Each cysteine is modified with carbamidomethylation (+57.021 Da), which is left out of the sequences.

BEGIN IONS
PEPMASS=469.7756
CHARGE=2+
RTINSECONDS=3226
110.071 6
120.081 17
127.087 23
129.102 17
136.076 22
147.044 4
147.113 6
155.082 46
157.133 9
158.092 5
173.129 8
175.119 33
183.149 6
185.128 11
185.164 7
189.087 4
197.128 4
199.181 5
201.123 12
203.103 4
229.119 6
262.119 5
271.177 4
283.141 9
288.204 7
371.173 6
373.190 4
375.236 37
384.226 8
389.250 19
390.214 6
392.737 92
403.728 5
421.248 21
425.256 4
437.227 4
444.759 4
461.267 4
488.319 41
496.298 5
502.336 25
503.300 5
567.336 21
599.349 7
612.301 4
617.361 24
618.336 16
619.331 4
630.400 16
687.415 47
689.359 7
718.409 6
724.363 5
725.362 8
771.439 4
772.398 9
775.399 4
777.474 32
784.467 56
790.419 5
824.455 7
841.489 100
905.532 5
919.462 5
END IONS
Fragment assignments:
| m/z | ion |
|---|---|
| 175.119 | y1 +R |
| 288.204 | y2 +L |
| 389.250 | y3 +T |
| 502.336 | y4 +L |
| 630.400 | y5 +Q |
| 687.415 | y6 +G |
| 784.467 | y7 +P |
| 392.737 | y7++ |
| 841.489 | y8 +G |
| 421.248 | y8++ |
| 155.082 | b2 +PG |
| 158.092 | y1-NH3 |
| 271.177 | y2-NH3 |
| 384.226 | y7-NH3++ |
| 824.455 | y8-NH3 |
| 127.087 | a2 |
| 283.141 | internal-PGQ |
Possible sequences: {"PGPGQLTLR": "99%"}
Backbone bonds with an ion: 8 of 8 | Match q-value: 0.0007 | Protein: Synaptic vesicle membrane protein VAT-1 homolog (Vat1, Q62465) | Location: 87-95 | Species: Mus musculus

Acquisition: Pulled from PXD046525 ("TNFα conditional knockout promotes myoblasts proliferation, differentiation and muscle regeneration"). Sample source (organism): Mus musculus. Nuclear/cytoplasmic protein kit extraction, sonication, acetone precipitation, trypsin digestion, DTT/IAA; nanoLC (EASY-nLC 1200, 25 cm C18, 90 min gradient) on Orbitrap Exploris 480 with FAIMS (-45/-65 V), DDA top-25 HCD. Sample conditions: material: primary myoblasts; genotype: floxed control (Tnf flox); time: 2 days differentiation; extract: cytoplasmic protein fraction. Proteolytic enzyme: trypsin. Run on Orbitrap Exploris 480, fragmented with HCD.